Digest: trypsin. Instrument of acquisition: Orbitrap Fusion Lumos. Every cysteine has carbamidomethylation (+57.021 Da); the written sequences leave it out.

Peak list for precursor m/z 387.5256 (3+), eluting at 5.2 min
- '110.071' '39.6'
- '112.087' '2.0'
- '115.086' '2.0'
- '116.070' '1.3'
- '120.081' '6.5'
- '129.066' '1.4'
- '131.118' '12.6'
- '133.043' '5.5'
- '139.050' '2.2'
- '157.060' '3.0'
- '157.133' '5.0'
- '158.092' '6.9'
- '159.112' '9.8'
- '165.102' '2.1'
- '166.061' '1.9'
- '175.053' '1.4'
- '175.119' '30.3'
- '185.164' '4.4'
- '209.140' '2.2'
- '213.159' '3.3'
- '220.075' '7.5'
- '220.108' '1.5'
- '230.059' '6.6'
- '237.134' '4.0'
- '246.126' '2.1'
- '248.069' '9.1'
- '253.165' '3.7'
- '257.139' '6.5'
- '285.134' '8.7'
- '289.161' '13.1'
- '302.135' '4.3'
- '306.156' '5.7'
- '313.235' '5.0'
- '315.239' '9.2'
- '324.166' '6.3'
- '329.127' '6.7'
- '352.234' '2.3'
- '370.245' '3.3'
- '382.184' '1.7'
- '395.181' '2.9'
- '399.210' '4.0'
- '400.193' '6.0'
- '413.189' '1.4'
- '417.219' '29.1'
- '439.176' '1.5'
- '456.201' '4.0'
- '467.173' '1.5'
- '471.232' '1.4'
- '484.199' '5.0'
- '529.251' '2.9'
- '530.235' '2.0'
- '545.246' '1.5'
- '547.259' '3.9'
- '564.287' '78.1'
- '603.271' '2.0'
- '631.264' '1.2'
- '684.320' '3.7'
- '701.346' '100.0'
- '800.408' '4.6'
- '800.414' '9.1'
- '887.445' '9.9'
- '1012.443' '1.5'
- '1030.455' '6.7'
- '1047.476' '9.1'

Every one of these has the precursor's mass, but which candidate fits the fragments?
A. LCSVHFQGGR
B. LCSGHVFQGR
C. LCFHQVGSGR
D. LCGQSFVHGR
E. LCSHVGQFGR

Answer A: LCSVHFQGGR.

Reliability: confident, 99%
Assignments:
175.119  y1
289.161  y3
417.219  y4
564.287  y5
701.346  y6
800.414  y7
887.445  y8
1047.476  y9
158.092  y1-NH3
399.210  y4-H2O
400.193  y4-NH3
547.259  y5-NH3
684.320  y6-NH3
1030.455  y9-NH3
246.126  a2
209.140  int. VH-CO
220.075  int. CS-CO
230.059  int. CS-H2O
237.134  int. VH
248.069  int. CS
257.139  int. HF-CO
285.134  int. HF
306.156  int. SVH-H2O
324.166  int. SVH
413.189  int. HFQ
471.232  int. SVHF
484.199  int. CSVH
110.071  H immonium
112.087  R-NH3 immonium
120.081  F immonium
133.043  C(cam) immonium